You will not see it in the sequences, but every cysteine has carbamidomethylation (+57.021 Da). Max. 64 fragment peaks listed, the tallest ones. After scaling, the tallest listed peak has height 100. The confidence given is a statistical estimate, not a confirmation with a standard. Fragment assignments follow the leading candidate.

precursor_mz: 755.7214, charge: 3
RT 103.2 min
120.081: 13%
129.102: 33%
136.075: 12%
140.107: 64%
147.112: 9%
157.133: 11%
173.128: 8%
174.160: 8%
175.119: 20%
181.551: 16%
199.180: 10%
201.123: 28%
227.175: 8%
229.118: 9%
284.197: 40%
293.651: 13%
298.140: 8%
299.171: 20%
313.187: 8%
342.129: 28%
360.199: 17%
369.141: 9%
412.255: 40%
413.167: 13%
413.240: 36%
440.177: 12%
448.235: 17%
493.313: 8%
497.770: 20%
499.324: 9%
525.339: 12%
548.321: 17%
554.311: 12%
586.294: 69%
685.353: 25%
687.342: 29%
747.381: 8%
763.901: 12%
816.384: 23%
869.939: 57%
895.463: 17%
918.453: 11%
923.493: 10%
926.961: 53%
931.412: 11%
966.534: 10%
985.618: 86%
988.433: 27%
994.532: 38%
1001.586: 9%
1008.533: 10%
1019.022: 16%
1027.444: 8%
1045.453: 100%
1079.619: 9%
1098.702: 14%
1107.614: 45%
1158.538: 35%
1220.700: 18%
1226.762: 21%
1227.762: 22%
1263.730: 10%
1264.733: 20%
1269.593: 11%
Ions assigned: 175.119: y1 +R, 360.199: y3 +GQ, 586.294: y5 +PE, 293.651: y5²⁺, 687.342: y6 +T, 816.384: y7 +E, 931.412: y8 +D, 988.433: y9 +G, 1045.453: y10 +G, 1158.538: y11 +I, 763.901: y14²⁺ +RVL, 869.939: y16²⁺ +PD, 926.961: y17²⁺ +N, 1019.022: y18²⁺ +K(prop), 229.118: b2 +DL, 413.240: b3 +K(prop), 895.463: b7, 448.235: b7²⁺, 994.532: b8 +V, 497.770: b8²⁺, 1107.614: b9 +L, 554.311: b9²⁺, 1220.700: b10 +I, 1027.444: y10-H2O, 918.453: y17-NH3²⁺, 201.123: a2, 966.534: a8, 1079.619: a9, 199.180: internal LI-CO, 227.175: internal LI, 284.197: internal LIG, 299.171: internal K(prop)N, 412.255: internal LK(prop)N
Rank 1: DLK(prop)NPDRVLIGGDETPEGQR, 0.90
Chemical formula: C95H157N29O35 | Precursor error: +1.2 ppm | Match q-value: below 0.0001 | From protein: UDP-glucose 6-dehydrogenase (UGDH, O60701) | Location: 171-190 | Observed mass: 2264.142 Da | Stretches of unproven order: D1-L2, P5-D6, P16-E17, G18-Q19

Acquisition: The study covers Escherichia coli and Homo sapiens. Sample conditions: strain: A549; material: cells; treatment: no fixation; dose: 1 mM labeling reagent; time: 30 min labeling; medium: Ham's F-12K with 10% FBS. Digestion enzyme: trypsin. The mass spectrometer used was Orbitrap Eclipse, with HCD as the fragmentation method.